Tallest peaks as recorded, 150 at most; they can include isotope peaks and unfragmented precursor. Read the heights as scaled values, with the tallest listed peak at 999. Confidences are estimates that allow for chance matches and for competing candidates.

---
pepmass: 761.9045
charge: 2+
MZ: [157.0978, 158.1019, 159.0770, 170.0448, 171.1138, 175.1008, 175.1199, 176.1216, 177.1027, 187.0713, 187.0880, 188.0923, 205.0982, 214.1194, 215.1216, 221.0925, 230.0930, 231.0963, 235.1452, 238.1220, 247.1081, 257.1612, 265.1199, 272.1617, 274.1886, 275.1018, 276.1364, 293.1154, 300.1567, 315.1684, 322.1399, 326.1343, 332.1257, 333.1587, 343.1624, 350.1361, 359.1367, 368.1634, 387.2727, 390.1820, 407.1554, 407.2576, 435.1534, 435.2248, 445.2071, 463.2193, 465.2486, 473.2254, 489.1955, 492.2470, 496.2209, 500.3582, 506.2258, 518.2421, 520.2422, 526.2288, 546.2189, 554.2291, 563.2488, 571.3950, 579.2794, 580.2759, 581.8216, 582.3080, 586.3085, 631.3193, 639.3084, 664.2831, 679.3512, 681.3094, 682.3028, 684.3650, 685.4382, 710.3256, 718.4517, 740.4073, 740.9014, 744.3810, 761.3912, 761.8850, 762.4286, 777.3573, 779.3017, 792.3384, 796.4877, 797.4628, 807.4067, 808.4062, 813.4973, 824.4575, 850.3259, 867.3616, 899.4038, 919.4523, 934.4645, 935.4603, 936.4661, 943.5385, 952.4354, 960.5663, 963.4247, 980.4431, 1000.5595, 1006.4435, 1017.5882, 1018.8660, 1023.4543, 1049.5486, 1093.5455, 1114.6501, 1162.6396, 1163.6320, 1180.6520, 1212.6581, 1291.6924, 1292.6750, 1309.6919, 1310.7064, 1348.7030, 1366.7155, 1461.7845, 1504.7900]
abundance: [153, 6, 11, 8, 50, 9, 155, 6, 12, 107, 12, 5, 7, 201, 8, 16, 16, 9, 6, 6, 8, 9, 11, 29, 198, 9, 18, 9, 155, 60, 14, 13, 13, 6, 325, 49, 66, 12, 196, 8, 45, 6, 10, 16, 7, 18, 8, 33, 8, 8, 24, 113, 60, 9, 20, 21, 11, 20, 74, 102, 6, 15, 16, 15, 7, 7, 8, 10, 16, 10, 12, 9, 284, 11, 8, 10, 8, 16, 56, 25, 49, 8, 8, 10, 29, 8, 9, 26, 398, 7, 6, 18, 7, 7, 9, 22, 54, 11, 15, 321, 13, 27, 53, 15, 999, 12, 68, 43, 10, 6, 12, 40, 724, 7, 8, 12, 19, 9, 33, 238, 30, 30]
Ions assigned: 175.1199: y1, 274.1886: y2, 387.2727: y3, 500.3582: y4, 571.3950: y5, 685.4382: y6, 813.4973: y7, 960.5663: y8, 1017.5882: y9, 1180.6520: y10, 1309.6919: y11, 1366.7155: y12, 157.0978: b1, 214.1194: b2, 343.1624: b3, 506.2258: b4, 563.2488: b5, 1023.4543: b9, 1348.7030: b12, 257.1612: y2-NH3, 943.5385: y8-NH3, 1000.5595: y9-NH3, 1163.6320: y10-NH3, 1291.6924: y11-H2O, 1292.6750: y11-NH3, 315.1684: a3, 159.0770: internal-GE-CO, 177.1027: internal-GF-CO, 187.0713: internal-GE, 205.0982: internal-GF, 221.0925: internal-YG, 265.1199: internal-EY-CO, 275.1018: internal-EY-H2O, 276.1364: internal-FQ, 293.1154: internal-EY, 332.1257: internal-GEY-H2O, 333.1587: internal-GFQ, 350.1361: internal-GEY, 368.1634: internal-YGF, 390.1820: internal-FQN, 407.1554: internal-GEYG, 496.2209: internal-YGFQ, 158.1019: b1 isotope, 176.1216: y1 isotope, 215.1216: b2 isotope, 1310.7064: y11 isotope
Putative IDs:
1. [Carbamyl]-LGEYGFQNALIVR | high
Modifications: carbamylation on the N-terminus | Matched intensity: 79% | Bond coverage: 12 of 12 | From protein: Albumin (ALB, P02769) | Protein's organism: Bos taurus | Measured neutral mass: 1521.794 Da

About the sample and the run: Biological source: Homo sapiens. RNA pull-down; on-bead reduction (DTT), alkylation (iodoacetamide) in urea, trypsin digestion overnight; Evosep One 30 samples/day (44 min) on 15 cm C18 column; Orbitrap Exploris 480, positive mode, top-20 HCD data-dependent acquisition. For digestion, trypsin was used. Which instrument? Orbitrap Exploris 480. Fragment m/z values are singly charged equivalents where a charge could be assigned, and as recorded otherwise.